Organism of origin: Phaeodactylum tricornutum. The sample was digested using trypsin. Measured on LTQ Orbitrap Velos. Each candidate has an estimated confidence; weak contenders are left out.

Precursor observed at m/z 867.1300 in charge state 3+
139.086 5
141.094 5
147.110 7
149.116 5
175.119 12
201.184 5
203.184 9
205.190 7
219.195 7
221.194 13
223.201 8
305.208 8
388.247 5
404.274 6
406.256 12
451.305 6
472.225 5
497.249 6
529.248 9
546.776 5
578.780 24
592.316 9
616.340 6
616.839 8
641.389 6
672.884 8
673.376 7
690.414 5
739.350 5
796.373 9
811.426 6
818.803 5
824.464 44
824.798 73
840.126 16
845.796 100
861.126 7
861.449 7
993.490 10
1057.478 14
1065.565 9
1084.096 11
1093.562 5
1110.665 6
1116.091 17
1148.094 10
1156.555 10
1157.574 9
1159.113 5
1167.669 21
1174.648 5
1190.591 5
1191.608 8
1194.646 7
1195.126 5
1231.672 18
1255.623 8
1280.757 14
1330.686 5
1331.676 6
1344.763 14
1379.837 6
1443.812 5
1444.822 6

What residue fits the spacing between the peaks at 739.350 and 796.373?
The residue mass of glycine (G) is 57.021, which matches the gap of 57.023.

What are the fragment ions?
175.119 = y1 +R; 404.274 = y4 2+ +SIK(+304.21); 1174.648 = y7 +GYM(+15.99); 1231.672 = y8 +G; 616.340 = y8 2+; 1344.763 = y9 +L; 672.884 = y9 2+; 1443.812 = y10 +V; 406.256 = b1 +(+304.21)-T; 592.316 = b3 +GE; 739.350 = b4 +M(+15.99); 796.373 = b5 +G; 1057.478 = b7 +FN; 1156.555 = b8 +V; 1255.623 = b9 +V; 1167.669 = y8-CH4SO; 1280.757 = y9-CH4SO; 993.490 = b7-CH4SO; 845.796 = p-CH4SO 3+; 861.126 = p-H2O 3+; 861.449 = p-NH3 3+; 616.839 = y8 2+ 13C; 1444.822 = y10 13C

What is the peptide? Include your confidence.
{"(+304.21)-TGEM(+15.99)GFNVVLGGYM(+15.99)SIK(+304.21)R": 0.99}

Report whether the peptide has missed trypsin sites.
Missed cleavages: 1; C-terminal to K17.